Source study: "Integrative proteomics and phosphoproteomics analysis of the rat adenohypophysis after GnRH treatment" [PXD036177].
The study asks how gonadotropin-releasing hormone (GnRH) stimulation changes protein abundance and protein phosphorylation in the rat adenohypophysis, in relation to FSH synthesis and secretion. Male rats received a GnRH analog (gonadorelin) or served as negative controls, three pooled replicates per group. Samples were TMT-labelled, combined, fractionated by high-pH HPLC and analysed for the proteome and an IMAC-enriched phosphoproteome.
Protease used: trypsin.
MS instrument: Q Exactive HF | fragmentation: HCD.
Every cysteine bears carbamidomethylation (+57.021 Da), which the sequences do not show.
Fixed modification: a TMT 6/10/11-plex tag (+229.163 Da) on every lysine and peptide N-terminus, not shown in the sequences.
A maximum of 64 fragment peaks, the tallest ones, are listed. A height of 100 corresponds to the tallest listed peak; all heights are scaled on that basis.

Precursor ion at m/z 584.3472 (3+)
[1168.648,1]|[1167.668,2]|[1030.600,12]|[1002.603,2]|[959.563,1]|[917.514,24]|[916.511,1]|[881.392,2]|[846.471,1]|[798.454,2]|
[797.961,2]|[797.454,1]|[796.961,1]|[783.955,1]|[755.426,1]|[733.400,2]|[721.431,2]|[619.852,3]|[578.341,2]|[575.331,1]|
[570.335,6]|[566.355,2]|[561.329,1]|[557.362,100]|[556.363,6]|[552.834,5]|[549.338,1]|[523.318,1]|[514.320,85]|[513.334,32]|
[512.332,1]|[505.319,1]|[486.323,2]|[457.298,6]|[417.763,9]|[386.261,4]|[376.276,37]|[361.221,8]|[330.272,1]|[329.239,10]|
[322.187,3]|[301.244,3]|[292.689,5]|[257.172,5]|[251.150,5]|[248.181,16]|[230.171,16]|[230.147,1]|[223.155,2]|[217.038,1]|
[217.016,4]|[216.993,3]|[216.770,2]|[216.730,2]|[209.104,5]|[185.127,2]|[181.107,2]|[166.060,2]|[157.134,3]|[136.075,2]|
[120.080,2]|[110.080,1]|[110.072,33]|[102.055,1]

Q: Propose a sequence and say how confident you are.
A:
* ALSTLSDLHAHK: 0.99

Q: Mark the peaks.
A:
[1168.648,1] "?"|[1167.668,2] "b9"|[1030.600,12] "b8"|[1002.603,2] "a8"|[959.563,1] "?"|[917.514,24] "b7"|[916.511,1] "?"|[881.392,2] "?"|[846.471,1] "?"|[798.454,2] "?"|
[797.961,2] "?"|[797.454,1] "?"|[796.961,1] "?"|[783.955,1] "?"|[755.426,1] "?"|[733.400,2] "?"|[721.431,2] "y4"|[619.852,3] "b10^2+"|[578.341,2] "prec-18^3+"|[575.331,1] "y8^2+"|
[570.335,6] "?"|[566.355,2] "?"|[561.329,1] "?"|[557.362,100] "?"|[556.363,6] "?"|[552.834,5] "?"|[549.338,1] "?"|[523.318,1] "?"|[514.320,85] "?"|[513.334,32] "y2"|
[512.332,1] "?"|[505.319,1] "?"|[486.323,2] "?"|[457.298,6] "?"|[417.763,9] "y5^2+"|[386.261,4] "?"|[376.276,37] "y1"|[361.221,8] "y4^2+"|[330.272,1] "?"|[329.239,10] "?"|
[322.187,3] "LHA internal"|[301.244,3] "?"|[292.689,5] "y3^2+"|[257.172,5] "y2^2+"|[251.150,5] "?"|[248.181,16] "?"|[230.171,16] "tag ion"|[230.147,1] "?"|[223.155,2] "?"|[217.038,1] "?"|
[217.016,4] "?"|[216.993,3] "?"|[216.770,2] "?"|[216.730,2] "?"|[209.104,5] "?"|[185.127,2] "?"|[181.107,2] "?"|[166.060,2] "?"|[157.134,3] "?"|[136.075,2] "?"|
[120.080,2] "?"|[110.080,1] "?"|[110.072,33] "immonium H"|[102.055,1] "?"

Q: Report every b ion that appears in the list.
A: b7, b8, b9 and b10.

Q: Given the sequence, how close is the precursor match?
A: Computed m/z 584.3454, giving +3.1 ppm error.

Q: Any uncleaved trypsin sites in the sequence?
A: None.

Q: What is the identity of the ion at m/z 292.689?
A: Assignment for m/z 292.689: y3^2+, i.e. the last 3 residues (AHK), charge 2+.